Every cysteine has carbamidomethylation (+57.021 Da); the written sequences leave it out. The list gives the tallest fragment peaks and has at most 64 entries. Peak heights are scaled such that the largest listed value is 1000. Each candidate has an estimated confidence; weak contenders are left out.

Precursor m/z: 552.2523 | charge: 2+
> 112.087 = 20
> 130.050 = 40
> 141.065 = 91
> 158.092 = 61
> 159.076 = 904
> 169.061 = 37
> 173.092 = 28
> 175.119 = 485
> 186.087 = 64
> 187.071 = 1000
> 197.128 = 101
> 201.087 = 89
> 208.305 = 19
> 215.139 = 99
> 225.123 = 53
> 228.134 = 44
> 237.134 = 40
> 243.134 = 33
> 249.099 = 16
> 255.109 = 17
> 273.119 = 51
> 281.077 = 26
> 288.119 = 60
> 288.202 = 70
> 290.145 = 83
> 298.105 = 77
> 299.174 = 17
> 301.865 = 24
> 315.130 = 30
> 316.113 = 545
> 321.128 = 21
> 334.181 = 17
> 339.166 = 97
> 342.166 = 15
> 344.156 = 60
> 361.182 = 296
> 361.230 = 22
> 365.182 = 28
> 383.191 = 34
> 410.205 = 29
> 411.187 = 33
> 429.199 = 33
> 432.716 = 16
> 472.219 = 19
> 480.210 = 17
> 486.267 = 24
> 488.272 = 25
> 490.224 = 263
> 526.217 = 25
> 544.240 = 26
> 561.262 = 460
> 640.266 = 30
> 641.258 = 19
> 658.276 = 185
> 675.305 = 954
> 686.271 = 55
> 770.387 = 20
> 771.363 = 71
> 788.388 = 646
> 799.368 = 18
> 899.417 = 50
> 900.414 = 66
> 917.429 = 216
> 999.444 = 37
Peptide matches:
* DAELNAEADR (99%)
Modified residues: none | Formula: C43H70N14O20 | Monoisotopic mass: 1102.4891 Da | Precursor mass error: +0.9 ppm | Matched intensity: 87% | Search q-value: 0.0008 | Stretches of unproven order: D1-A2
Peaks accounted for:
175.119	y1
290.145	y2
361.182	y3
490.224	y4
561.262	y5
675.305	y6
788.388	y7
917.429	y8
187.071	b2
316.113	b3
429.199	b4
158.092	y1-17
273.119	y2-17
344.156	y3-17
472.219	y4-18
544.240	y5-17
658.276	y6-17
771.363	y7-17
899.417	y8-18
169.061	b2-18
298.105	b3-18
411.187	b4-18
526.217	b5-17
159.076	a2
288.119	a3
173.092	int(AE-28)
186.087	int(NA)
201.087	int(AE)
215.139	int(EL-28)
225.123	int(EL-18)
228.134	int(LN)
243.134	int(EL)
315.130	int(NAE)
112.087	R-17 immonium

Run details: The protease here was trypsin. Peptides were fragmented with HCD and the spectra were recorded on Q Exactive.